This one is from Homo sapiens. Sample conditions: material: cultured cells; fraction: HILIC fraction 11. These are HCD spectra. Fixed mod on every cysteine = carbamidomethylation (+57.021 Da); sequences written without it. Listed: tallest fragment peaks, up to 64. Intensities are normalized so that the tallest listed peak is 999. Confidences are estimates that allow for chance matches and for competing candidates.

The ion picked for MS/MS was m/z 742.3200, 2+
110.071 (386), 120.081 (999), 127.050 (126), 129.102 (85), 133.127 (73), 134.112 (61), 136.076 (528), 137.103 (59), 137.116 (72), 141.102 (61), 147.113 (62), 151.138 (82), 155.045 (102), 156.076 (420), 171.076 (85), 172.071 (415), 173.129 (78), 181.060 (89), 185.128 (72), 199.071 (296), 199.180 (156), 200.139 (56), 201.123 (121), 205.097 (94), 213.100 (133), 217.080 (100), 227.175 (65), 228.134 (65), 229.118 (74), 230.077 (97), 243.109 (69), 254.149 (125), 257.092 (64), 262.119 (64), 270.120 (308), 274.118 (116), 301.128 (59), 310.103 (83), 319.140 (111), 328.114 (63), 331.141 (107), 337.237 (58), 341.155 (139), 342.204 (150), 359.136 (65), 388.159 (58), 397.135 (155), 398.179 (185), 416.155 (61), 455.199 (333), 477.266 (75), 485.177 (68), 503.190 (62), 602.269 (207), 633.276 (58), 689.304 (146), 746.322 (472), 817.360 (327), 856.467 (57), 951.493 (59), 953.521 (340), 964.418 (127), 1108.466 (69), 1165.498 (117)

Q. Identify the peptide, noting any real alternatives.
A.
1. GNFGGSFAGSFGGAGGH 99%

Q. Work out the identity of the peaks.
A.
* 156.08 = y1 +H
* 213.10 = y2 +G
* 270.12 = y3 +G
* 341.16 = y4 +A
* 398.18 = y5 +G
* 455.20 = y6 +G
* 602.27 = y7 +F
* 689.30 = y8 +S
* 746.32 = y9 +G
* 817.36 = y10 +A
* 964.42 = y11 +F
* 1108.47 = y13 +GS
* 1165.50 = y14 +G
* 172.07 = b2 +GN
* 319.14 = b3 +F
* 155.05 = b2-NH3
* 301.13 = b3-H2O
* 359.14 = b4-NH3
* 416.16 = b5-NH3
* 503.19 = b6-NH3
* 205.10 = internal-FG
* 243.11 = internal-GGAG
* 262.12 = internal-NF
* 110.07 = imm H
* 120.08 = imm F

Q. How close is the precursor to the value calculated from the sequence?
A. m/z calculated: 742.3211. Resulting error: -1.5 ppm.